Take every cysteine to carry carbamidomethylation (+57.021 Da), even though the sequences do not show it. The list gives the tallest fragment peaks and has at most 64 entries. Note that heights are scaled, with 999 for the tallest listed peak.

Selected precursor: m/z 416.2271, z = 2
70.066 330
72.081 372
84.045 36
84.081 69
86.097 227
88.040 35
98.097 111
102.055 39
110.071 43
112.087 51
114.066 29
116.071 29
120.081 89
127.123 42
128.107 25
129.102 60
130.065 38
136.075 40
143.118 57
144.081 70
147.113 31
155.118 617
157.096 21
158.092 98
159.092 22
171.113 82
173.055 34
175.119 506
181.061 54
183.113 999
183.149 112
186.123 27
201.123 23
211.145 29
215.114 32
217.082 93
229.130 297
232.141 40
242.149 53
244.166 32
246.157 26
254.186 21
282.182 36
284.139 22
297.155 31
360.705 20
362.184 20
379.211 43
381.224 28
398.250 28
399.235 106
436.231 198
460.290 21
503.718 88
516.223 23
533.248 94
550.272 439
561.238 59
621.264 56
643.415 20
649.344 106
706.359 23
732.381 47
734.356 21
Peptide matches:
#1 [Delta:H(2)C(2)]-VGVNGFGR (0.85)
#2 something unlisted (0.15)
Theoretical neutral mass: 830.4399 Da; Precursor error: -0.3 ppm; Matched intensity: 61%; Bond coverage: 7 of 7; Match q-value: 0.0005; From protein: Glyceraldehyde-3-phosphate dehydrogenase (GAPDH, P04406); Protein positions: 6-13; Protein's organism: Homo sapiens; Precursor neutral mass: 830.440 Da; Residues whose order the peaks leave open: none
Fragment assignments: imm(V) = 72.08, a(1)+ = 98.10, imm(R-NH3) = 112.09, imm(F) = 120.08, GV-CO internal = 129.10, a(2)+ = 155.12, GV internal = 157.10, y(1)-NH3+ = 158.09, y(1)+ = 175.12, b(2)+ = 183.11, y(2)-NH3+ = 215.11, y(2)+ = 232.14, a(3)+ = 254.19, b(3)+ = 282.18, y(3)-NH3+ = 362.18, y(3)+ = 379.21, y(4)+ = 436.23, y(5)-NH3+ = 533.25, y(5)+ = 550.27, y(6)+ = 649.34, y(7)+ = 706.36

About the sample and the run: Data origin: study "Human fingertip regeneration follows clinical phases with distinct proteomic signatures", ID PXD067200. Sample organism: Homo sapiens. Conditions of this sample: material: wound fluid; clinical group: fingertip amputation wound; treatment: silicone finger cap. The digesting enzyme was trypsin. Instrument = Q Exactive HF.